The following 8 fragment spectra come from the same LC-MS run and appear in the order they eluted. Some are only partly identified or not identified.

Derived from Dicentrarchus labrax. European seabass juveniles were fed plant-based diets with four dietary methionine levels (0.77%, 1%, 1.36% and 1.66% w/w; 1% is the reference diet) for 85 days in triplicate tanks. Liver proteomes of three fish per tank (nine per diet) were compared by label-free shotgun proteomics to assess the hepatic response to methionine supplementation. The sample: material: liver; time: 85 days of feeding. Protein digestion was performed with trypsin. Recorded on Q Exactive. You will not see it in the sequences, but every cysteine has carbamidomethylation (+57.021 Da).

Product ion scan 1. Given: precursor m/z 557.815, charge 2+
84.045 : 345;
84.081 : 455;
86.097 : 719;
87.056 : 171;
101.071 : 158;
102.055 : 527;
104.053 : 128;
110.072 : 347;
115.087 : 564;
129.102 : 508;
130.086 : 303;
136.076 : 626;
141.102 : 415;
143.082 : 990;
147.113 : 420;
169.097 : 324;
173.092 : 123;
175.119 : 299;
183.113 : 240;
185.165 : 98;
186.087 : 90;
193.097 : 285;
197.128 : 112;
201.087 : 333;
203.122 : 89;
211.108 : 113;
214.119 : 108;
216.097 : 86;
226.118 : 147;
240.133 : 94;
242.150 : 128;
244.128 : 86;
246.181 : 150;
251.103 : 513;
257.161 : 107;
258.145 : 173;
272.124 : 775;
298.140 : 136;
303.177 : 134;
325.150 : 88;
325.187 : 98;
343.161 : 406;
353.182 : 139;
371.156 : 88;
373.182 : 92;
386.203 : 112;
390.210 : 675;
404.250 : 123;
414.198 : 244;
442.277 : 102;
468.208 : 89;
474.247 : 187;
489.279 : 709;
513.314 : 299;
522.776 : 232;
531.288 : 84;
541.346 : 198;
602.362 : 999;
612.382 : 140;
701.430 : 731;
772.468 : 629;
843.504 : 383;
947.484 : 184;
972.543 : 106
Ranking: {"AAEAAVLVSQR": "99%"}
Theoretical neutral mass: 1113.6142 Da
Identified fragments:
mz,ion
84.045,immonium E-H2O
86.097,immonium L/I
101.071,immonium Q
102.055,immonium E
115.087,a(2)
143.082,b(2)
173.092,int. AE-CO
175.119,y(1)
201.087,int. AE
216.097,int. SQ
242.150,int. AAV
244.128,a(3)
272.124,b(3)
303.177,y(2)
325.150,b(4)-H2O
343.161,b(4)
373.182,y(3)-NH3
386.203,a(5)
390.210,y(3)
414.198,b(5)
489.279,y(4)
602.362,y(5)
701.430,y(6)
772.468,y(7)
843.504,y(8)
972.543,y(9)

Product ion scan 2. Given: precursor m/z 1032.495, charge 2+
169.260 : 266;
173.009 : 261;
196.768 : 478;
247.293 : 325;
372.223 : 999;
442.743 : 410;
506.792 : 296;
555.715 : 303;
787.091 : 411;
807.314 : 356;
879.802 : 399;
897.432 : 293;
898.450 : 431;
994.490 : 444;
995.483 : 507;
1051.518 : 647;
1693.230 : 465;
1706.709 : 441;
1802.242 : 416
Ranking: {"GETGPAGPAGFAGPPGADGQPGAK": "60%"}
Identified fragments:
mz,ion
372.223,y(4)
897.432,y(10)
994.490,y(11)
995.483,y(23)-NH3++
1051.518,y(12)

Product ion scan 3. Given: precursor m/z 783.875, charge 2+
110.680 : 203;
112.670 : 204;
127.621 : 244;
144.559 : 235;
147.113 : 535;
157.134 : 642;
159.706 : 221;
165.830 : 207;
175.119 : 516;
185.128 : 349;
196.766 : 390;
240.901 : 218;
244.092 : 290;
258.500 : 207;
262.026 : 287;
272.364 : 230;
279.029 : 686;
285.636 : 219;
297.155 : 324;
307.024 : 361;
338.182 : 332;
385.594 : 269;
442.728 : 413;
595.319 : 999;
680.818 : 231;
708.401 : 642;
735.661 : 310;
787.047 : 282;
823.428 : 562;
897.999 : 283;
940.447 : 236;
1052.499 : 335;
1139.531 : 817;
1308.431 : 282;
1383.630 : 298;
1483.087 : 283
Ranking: {"ALDQSDNDISAVYR": "99%"}
Theoretical neutral mass: 1565.7322 Da
Identified fragments:
mz,ion
157.134,a(2)
175.119,y(1)
185.128,b(2)
338.182,y(2)
595.319,y(5)
708.401,y(6)
823.428,y(7)
1052.499,y(9)
1139.531,y(10)

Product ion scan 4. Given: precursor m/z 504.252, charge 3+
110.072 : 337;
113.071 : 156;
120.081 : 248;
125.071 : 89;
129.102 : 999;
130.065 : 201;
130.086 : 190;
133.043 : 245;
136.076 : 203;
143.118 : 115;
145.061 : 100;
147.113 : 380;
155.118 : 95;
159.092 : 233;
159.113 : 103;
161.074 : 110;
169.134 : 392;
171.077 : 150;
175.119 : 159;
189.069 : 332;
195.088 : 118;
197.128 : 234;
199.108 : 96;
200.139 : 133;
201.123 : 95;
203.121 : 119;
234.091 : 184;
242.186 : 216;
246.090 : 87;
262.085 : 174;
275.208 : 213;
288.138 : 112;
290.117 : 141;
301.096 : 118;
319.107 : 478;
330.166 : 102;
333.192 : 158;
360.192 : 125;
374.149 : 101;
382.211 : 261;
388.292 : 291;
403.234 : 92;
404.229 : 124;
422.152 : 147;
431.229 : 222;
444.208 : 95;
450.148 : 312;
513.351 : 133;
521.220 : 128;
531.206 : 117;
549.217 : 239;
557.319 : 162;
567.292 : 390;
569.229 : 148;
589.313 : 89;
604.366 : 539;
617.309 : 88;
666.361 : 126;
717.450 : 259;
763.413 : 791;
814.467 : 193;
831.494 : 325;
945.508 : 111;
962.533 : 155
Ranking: {"CTGMVMNLTDLKK": "99%"}
Theoretical neutral mass: 1509.7353 Da
Identified fragments:
mz,ion
129.102,y(1)-H2O
130.086,y(1)-NH3
133.043,a(1)
147.113,y(1)
234.091,a(2)
262.085,b(2)
275.208,y(2)
288.138,int. GMV
290.117,int. TGM
301.096,b(3)-H2O
319.107,b(3)
330.166,int. LTD
388.292,y(3)
422.152,a(4)
444.208,int. NLTD
450.148,b(4)
521.220,a(5)
531.206,b(5)-H2O
549.217,b(5)
604.366,y(5)
717.450,y(6)
814.467,y(7)-NH3
831.494,y(7)
945.508,y(8)-NH3
962.533,y(8)
Apparently also in the isolation window: SGVPVYAWK, 2+, precursor 503.77. Ions: b(2) 145.061, y(2) 333.192, y(3) 404.229, y(4) 567.292, y(5) 666.361, y(6) 763.413

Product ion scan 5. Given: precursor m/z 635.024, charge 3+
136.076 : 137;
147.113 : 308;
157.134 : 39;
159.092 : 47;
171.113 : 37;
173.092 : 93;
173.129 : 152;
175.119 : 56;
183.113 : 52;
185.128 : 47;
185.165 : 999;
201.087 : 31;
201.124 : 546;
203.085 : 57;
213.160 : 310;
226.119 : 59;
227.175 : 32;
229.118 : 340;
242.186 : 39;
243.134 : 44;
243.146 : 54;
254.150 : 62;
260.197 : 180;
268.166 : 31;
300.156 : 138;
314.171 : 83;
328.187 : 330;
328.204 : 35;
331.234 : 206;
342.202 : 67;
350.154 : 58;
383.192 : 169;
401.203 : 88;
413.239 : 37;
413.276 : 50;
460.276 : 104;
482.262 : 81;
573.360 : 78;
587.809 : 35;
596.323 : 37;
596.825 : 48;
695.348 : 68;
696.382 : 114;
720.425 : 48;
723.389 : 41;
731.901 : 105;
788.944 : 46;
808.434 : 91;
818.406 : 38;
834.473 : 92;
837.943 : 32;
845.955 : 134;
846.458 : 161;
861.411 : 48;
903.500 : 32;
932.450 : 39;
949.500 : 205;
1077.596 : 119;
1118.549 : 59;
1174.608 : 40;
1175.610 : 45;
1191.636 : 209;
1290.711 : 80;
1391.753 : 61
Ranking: {"VLDIATVNKDNFLEALK": "99%"}
Theoretical neutral mass: 1902.0462 Da
Identified fragments:
mz,ion
147.113,y(1)
157.134,int. IA-CO
173.092,int. AT
173.129,int. TV-CO
183.113,int. TV-H2O
185.128,int. IA
185.165,a(2)
201.087,int. EA
201.124,int. TV
213.160,b(2)
229.118,int. LD
242.186,y(2)-H2O
243.134,int. LE
243.146,int. NK
260.197,y(2)
300.156,int. DIA
314.171,int. LEA
328.187,b(3)
331.234,y(3)
342.202,int. LDI
401.203,int. DIAT
413.239,int. LDIA
460.276,y(4)
573.360,y(5)
587.809,y(10)-NH3++
596.323,y(10)++
596.825,y(10)++ iso1
696.382,y(12)++
720.425,y(6)
723.389,y(13)-NH3++
731.901,y(13)++
834.473,y(7)
845.955,y(15)++
846.458,y(15)++ iso1
949.500,y(8)
1077.596,y(9)
1174.608,y(10)-NH3
1175.610,y(10)-NH3 iso1
1191.636,y(10)
1290.711,y(11)
1391.753,y(12)

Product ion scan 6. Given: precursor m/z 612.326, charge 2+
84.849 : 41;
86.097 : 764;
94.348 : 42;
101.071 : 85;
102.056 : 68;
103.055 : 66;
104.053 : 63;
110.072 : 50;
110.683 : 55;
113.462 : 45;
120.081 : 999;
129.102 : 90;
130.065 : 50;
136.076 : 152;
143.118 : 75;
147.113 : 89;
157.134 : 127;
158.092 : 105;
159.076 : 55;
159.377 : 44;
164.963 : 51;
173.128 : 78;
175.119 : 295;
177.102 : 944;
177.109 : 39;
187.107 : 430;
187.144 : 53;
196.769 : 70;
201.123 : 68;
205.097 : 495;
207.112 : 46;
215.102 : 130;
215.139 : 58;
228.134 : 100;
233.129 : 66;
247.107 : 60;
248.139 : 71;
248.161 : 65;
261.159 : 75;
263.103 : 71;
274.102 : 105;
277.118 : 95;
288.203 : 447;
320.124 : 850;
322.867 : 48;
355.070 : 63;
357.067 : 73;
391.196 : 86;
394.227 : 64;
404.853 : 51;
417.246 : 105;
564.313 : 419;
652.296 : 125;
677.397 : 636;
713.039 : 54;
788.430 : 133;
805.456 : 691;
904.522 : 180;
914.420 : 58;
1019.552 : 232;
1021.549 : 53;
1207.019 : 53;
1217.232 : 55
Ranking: {"GFDVQLFEIR": "99%"}
Theoretical neutral mass: 1222.6346 Da
Identified fragments:
mz,ion
86.097,immonium L/I
101.071,immonium Q
102.056,immonium E
120.081,immonium F
158.092,y(1)-NH3
175.119,y(1)
177.102,a(2)
187.107,int. DV-CO
205.097,b(2)
215.102,int. DV
228.134,int. VQ
261.159,int. LF
263.103,int. FD
277.118,int. FE
288.203,y(2)
320.124,b(3)
394.227,y(6)-H2O++
417.246,y(3)
564.313,y(4)
677.397,y(5)
788.430,y(6)-NH3
805.456,y(6)
904.522,y(7)
1019.552,y(8)

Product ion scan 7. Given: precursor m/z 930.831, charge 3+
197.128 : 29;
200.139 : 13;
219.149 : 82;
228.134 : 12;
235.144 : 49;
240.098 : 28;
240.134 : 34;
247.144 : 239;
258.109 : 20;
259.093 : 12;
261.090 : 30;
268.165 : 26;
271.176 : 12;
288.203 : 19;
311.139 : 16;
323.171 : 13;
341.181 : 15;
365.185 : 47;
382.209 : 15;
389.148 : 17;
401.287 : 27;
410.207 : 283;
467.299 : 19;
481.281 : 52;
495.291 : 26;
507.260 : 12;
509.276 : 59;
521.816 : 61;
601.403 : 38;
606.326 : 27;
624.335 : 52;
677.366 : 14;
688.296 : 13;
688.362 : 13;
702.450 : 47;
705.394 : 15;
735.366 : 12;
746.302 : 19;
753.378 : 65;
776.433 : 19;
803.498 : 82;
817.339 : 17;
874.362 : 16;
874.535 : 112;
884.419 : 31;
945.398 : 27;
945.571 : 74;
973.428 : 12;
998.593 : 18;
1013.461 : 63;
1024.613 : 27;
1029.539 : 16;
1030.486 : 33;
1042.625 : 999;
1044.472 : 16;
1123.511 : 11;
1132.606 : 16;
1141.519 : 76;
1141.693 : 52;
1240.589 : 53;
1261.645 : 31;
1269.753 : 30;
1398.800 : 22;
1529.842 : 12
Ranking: {"VFYVPVAGGLEEMEQVPAATTSIILR": "99%"}
Theoretical neutral mass: 2789.4674 Da
Identified fragments:
mz,ion
197.128,int. VP
200.139,int. QV-CO
219.149,a(2)
228.134,int. QV
240.098,int. EQ-H2O
240.134,int. PAA
247.144,b(2)
258.109,int. EQ
259.093,int. EE
261.090,int. EM
268.165,int. PVA
271.176,y(2)-NH3
288.203,y(2)
311.139,int. FY
341.181,int. PAAT
382.209,a(3)
389.148,int. MEQ
401.287,y(3)
410.207,b(3)
481.281,a(4)
495.291,int. PVAGGL
507.260,int. FYVP
509.276,b(4)
521.816,y(10)++
601.403,y(5)
606.326,b(5)
702.450,y(6)
705.394,b(6)
776.433,b(7)
803.498,y(7)
874.535,y(8)
945.571,y(9)
1024.613,y(10)-H2O
1042.625,y(10)
1132.606,b(11)
1141.693,y(11)
1261.645,b(12)
1269.753,y(12)
1398.800,y(13)
1529.842,y(14)

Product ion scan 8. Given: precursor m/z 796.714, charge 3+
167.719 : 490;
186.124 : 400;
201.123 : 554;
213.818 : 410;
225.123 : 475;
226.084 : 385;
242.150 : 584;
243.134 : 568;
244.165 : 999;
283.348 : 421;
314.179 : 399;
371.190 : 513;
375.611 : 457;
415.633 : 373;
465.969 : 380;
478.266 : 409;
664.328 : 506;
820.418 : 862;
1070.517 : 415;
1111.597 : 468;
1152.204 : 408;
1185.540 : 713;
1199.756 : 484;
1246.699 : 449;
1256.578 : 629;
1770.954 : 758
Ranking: {"[Acetyl]-SIQYEVEQLADSYGVADSFPK": "90%"}
Theoretical neutral mass: 2387.1169 Da
Identified fragments:
mz,ion
225.123,b(2)-H2O
242.150,int. IQ
243.134,b(2)
244.165,y(2)
371.190,b(3)
478.266,y(4)
664.328,y(6)
820.418,y(8)
1070.517,y(10)
1185.540,y(11)
1256.578,y(12)